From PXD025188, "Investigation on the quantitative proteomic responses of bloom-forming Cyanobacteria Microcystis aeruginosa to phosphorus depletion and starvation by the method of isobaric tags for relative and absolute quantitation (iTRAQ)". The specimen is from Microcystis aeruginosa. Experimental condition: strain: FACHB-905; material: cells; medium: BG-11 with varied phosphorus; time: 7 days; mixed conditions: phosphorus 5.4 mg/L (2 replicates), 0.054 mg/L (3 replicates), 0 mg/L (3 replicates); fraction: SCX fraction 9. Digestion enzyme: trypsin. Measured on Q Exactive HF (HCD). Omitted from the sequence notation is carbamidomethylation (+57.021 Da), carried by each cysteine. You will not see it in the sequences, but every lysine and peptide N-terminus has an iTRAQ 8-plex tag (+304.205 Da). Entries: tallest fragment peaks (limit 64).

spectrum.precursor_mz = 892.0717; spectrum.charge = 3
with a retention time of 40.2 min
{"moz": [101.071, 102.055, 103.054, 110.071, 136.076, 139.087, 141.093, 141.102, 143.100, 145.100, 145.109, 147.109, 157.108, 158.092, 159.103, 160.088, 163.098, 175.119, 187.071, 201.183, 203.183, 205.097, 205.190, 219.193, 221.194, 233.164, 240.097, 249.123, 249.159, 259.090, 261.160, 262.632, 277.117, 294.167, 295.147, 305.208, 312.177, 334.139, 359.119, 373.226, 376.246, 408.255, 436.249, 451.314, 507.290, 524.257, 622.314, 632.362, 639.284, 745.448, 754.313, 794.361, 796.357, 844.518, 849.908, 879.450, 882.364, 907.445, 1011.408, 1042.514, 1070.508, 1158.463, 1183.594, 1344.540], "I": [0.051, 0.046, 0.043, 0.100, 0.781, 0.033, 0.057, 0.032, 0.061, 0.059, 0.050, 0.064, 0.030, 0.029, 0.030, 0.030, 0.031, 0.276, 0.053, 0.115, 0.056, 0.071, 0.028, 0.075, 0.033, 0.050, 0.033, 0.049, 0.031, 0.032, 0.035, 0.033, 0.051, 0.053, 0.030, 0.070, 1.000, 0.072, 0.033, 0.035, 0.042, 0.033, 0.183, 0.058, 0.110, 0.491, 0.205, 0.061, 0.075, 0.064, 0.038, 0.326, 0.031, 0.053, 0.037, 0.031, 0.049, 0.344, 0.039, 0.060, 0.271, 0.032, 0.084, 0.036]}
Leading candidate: MAN(+0.98)GDLYLFGEFEQDDPDHR (prob. 99%)
Observed mass: 2673.193 Da
Peak assignments: 101.071 Q immonium; 102.055 E immonium; 110.071 H immonium; 136.076 Y immonium; 157.108 y1-H2O; 158.092 y1-NH3; 175.119 y1; 187.071 int AN(+0.98); 205.097 y3-H2O++; 233.164 int LF-CO; 249.123 int EF-CO; 261.160 int LF; 262.632 y4++; 277.117 int EF; 294.167 y2-H2O; 295.147 y2-NH3; 312.177 y2; 334.139 int FGE; 359.119 int QDD; 408.255 a1; 436.249 b1; 507.290 b2; 524.257 y4; 622.314 b3; 639.284 y5; 754.313 y6; 794.361 b5; 879.450 a6; 882.364 y7; 907.445 b6; 1011.408 y8; 1042.514 a7; 1070.508 b7; 1158.463 y9; 1183.594 b8; 1344.540 y11